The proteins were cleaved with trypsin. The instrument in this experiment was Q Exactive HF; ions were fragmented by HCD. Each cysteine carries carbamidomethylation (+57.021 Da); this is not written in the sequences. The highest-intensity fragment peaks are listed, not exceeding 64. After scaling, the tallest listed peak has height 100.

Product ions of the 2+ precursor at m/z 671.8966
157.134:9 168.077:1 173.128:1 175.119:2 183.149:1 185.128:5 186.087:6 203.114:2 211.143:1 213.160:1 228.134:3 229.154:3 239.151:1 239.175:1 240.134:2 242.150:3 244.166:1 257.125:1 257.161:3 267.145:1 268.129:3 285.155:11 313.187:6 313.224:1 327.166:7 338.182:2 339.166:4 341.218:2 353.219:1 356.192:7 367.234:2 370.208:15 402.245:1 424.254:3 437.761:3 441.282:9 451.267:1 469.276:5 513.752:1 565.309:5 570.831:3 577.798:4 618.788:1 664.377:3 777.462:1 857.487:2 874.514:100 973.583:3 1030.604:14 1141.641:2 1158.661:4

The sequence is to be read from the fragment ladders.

The uncharged mass of the precursor at m/z 671.8966 (2+) is 1341.779 Da.

From the C-terminus, the y series, with water plus one proton (19.018) as its origin:
y1 175.119: +156.101 = R
y3 402.245: +227.126 = a mass that would fit A + R, or L/I + N, or Q + V
y4 565.309: +163.064 = Y
y5 664.377: +99.068 = V
y6 777.462: +113.085 = L/I
y7 874.514: +97.052 = P
y8 973.583: +99.069 = V
y9 1030.604: +57.021 = G
y10 1158.661: +128.057 = Q
Last y ion to whole peptide (MH+): 184.12 = a mass that would fit A + L/I

Series: b; read from: N-terminus; start: a proton (1.007):
b2 185.128: +184.121 = a mass that would fit A + L/I
b3 313.187: +128.059 = Q
b4 370.208: +57.021 = G
b5 469.276: +99.068 = V

From these steps alone: {184.121}QGVPLVY{227.126}R. Each L may be isoleucine.

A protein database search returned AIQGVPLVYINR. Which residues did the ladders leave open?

AI weighs 184.121, for the gap of 184.121.
IN weighs 227.127, for the gap of 227.126.
Peptide mass: 1341.777 Da (calculated).

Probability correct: 99%
Peak annotations:
175.12	y1
402.25	y3
565.31	y4
664.38	y5
777.46	y6
874.51	y7
437.76	y7^2+
973.58	y8
1030.60	y9
1158.66	y10
185.13	b2
313.19	b3
370.21	b4
469.28	b5
857.49	y7-NH3
1141.64	y10-NH3
451.27	b5-H2O
157.13	a2
441.28	a5
183.15	int(PL-CO)
186.09	int(QG)
211.14	int(PL)
213.16	int(LV)
228.13	int(IN)
242.15	int(IQ)
285.16	int(QGV)
367.23	int(GVPL)